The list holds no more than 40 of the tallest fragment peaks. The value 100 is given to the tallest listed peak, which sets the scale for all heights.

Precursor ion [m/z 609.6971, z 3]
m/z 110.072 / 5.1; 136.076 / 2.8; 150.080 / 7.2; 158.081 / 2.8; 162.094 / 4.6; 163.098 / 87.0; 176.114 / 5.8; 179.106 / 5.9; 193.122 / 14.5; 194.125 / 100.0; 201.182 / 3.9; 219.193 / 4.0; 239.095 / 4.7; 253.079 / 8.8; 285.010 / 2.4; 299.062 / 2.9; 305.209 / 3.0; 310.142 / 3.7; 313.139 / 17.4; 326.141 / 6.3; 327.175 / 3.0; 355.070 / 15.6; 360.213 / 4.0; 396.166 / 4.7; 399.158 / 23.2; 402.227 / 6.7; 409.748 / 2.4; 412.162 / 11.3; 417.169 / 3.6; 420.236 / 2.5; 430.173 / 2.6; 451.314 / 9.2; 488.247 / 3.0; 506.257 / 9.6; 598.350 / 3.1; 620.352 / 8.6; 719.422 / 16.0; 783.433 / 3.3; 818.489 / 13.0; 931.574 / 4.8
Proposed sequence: [iTRAQ8plex]-DSIVVIINAM[Oxidation]K[iTRAQ8plex] - probable, 90%
Modified residues: an iTRAQ 8-plex tag on the N-terminus, oxidation on M10 and an iTRAQ 8-plex tag on K11 | Calculated monoisotopic mass: 1826.0797 Da | Share of listed intensity explained: 14% | Bonds covered: 8 of 10 | Protein: Uncharacterized protein (C7M84_002121, A0A423TRU5) | Organism: Penaeus vannamei | Measured neutral mass: 1826.069 Da | Order taken from the database: S2-I3, N8-A9
Ion assignments: 305.209 (tag ion) | 420.236 (b1) | 451.314 (y1) | 598.350 (y2) | 620.352 (b3) | 719.422 (b4) | 783.433 (y4) | 818.489 (b5) | 931.574 (b6)

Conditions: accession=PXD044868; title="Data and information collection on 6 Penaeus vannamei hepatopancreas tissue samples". The biological material was derived from Penaeus vannamei. Cleaved with trypsin. Analysis was carried out on Q Exactive HF.